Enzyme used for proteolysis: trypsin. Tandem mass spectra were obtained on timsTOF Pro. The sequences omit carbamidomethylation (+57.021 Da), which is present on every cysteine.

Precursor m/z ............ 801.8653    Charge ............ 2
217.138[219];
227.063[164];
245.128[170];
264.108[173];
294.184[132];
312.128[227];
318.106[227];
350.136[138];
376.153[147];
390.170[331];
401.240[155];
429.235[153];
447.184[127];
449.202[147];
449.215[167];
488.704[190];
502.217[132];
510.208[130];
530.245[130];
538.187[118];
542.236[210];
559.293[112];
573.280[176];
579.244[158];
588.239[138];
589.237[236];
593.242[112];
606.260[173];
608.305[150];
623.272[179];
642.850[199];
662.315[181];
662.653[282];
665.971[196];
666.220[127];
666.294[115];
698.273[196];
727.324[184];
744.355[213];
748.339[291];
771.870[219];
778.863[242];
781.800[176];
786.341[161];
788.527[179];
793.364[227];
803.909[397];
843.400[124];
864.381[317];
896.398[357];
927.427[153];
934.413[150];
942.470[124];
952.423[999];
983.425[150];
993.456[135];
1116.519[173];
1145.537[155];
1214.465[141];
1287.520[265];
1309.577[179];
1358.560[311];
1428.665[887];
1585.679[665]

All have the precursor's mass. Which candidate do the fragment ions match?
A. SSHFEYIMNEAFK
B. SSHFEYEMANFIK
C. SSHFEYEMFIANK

Answer: A (SSHFEYIMNEAFK). Counting the matched b and y ions gives 8 for A, 4 for B and 4 for C.

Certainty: firm
Matched peaks:
294.18 y2 +FK
608.31 y5 +NEA
1428.67 y11
312.13 b3 +SSH
588.24 b5 +FE
376.15 b6²⁺ +Y
864.38 b7 +I
1309.58 b11
793.36 precursor-NH3²⁺